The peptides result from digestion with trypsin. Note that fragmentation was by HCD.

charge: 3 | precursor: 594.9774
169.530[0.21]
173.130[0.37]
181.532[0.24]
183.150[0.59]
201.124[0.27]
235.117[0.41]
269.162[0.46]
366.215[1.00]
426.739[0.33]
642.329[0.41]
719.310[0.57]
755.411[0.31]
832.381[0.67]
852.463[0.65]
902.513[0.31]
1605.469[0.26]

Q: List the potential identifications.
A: KDC(+57.02)IDSIVPIFEPHI - confident, 99%

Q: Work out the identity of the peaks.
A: 366.22 -> y3, 832.38 -> b7, 852.46 -> y7, 719.31 -> b6, 269.16 -> y2, 235.12 -> internal PH, 642.33 -> y5, 173.13 -> internal SI-CO, 426.74 -> y7++, 755.41 -> y6, 201.12 -> internal SI

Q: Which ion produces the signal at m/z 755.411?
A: At m/z 755.411 the ion is y6, which denotes the last 6 residues (IFEPHI), charge 1+.